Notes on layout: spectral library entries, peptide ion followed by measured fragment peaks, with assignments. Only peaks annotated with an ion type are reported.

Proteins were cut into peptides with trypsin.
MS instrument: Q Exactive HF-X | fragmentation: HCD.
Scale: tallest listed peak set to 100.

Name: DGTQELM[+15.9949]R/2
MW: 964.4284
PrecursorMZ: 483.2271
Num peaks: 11
101.073 32 Q immonium
173.058 35 b2
175.121 76 y1
256.095 37 b3-H2O
322.159 32 y2
337.670 35 y5-H2O^2
435.244 56 y3
500.289 61 y4-CH4SO
564.288 100 y4
675.326 46 y5-NH3
692.347 73 y5
Match probability: 0.99